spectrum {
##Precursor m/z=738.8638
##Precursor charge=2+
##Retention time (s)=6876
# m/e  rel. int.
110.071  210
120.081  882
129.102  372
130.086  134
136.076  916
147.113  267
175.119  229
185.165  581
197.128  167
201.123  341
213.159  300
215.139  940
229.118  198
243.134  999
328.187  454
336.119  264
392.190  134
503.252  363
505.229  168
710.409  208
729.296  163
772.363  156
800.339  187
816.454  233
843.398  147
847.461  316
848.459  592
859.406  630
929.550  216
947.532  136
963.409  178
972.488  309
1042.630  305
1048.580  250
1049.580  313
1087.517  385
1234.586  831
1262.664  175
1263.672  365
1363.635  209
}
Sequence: IEFDIC(mmts)YTSVLK
Conf.: 99%
Formula: C67H105N13O20S2
Monoisotopic mass: 1475.7040 Da
Matched intensity: 61%
Backbone bonds with an ion: 7 of 11
From protein: Phosphoglycerate mutase 2 (Pgam2, P16290)
Organism: Rattus norvegicus
Neutral mass: 1475.713 Da
Annotated peaks: imm(F) = 120.081, y_1-18 = 129.102, y_1-17 = 130.086, imm(Y) = 136.076, y_1 = 147.113, int. VL-28 = 185.165, int. DI-28 = 201.123, int. VL = 213.159, a_2 = 215.139, int. DI = 229.118, b_2 = 243.134, b_4 = 505.229, y_6 = 710.409, y_7 = 859.406, y_8 = 972.488, y_9 = 1087.517, y_10 = 1234.586, y_11 = 1363.635

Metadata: The sample was sourced from Rattus norvegicus. For digestion, trypsin was used. Acquisition: HCD on Orbitrap Exploris 480.